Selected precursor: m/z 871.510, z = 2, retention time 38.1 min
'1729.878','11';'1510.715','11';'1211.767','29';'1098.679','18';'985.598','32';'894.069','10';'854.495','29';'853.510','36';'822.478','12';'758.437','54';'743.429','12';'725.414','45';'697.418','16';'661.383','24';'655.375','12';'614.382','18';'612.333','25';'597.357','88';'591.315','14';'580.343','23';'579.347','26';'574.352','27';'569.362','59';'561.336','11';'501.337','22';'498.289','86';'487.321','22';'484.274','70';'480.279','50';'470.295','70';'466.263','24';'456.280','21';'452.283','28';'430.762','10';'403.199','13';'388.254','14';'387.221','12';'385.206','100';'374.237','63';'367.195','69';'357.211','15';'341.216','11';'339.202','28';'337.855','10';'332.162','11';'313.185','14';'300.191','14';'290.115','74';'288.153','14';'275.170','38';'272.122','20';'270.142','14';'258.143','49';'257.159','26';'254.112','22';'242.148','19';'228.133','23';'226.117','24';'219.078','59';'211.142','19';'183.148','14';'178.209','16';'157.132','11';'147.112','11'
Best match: AM[Oxidation]AIQLIINKELGLAK
Confidence in the match: 80%
Lower-ranked matches: AM[Oxidation]AIQLIINKELLGAK (20%)
The order of two neighbouring residues is in doubt.
Precursor neutral mass: 1741.005 Da
Peak annotations, taking the likeliest candidate: 290.115 (b3) | 219.078 (b2) | 985.598 (y9) | 1211.767 (y11) | 339.202 (b4-CH4SO) | 226.117 (b3-CH4SO) | 580.343 (b6-CH4SO) | 501.337 (y5) | 1098.679 (y10) | 388.254 (y4) | 403.199 (b4) | 147.112 (y1)

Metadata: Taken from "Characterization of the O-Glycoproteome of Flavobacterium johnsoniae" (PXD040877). The material is from Flavobacterium johnsoniae UW101. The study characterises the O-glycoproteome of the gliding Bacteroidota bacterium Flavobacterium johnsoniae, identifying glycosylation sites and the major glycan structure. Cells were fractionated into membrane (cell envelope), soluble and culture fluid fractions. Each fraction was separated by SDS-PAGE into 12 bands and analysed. The sample: strain: UW101; material: soluble fraction; extract: SDS-PAGE gel bands, trypsin digest. Proteins were subjected to digestion with trypsin. The spectra were recorded on Orbitrap Fusion Lumos.